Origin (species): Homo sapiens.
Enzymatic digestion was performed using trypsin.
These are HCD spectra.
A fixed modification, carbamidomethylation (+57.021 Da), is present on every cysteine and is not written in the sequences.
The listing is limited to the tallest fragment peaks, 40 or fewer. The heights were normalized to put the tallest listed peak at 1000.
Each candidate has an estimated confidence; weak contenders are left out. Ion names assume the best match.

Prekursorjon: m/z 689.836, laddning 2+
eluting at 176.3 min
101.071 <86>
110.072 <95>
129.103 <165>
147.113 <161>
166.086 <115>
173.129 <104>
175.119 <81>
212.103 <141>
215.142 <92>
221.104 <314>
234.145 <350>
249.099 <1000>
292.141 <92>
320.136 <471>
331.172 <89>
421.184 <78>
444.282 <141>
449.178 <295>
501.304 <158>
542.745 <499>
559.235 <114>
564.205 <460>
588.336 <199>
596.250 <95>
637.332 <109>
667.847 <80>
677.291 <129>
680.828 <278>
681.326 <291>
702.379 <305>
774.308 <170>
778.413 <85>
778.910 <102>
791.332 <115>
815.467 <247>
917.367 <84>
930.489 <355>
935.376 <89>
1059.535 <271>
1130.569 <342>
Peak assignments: 147.113: y1; 234.145: y2; 444.282: y4; 501.304: y5; 588.336: y6; 702.379: y7; 815.467: y8; 930.489: y9; 1059.535: y10; 1130.569: y11; 249.099: b2; 320.136: b3; 449.178: b4; 564.205: b5; 677.291: b6; 791.332: b7; 129.103: y1-H2O; 774.308: b7-NH3; 221.104: a2; 292.141: a3; 421.184: a4; 680.828: prec-H2O++; 681.326: prec-NH3++; 101.071: imm(Q); 110.072: imm(H)
Candidate: [Gln->pyro-Glu]-QHAEDLNSGPLSK
ID confidence: 99%
Competing matches: n/a
Modified residues: cyclisation to pyroglutamate on the N-terminus
Share of listed intensity explained: 78%
Protein match: Tyrosine-protein kinase Fes/Fps (FES, P07332)
Location: 89-101
Precursor neutral mass: 1377.657 Da
Order not fixed by the main ion series: Q1-H2, P10-L11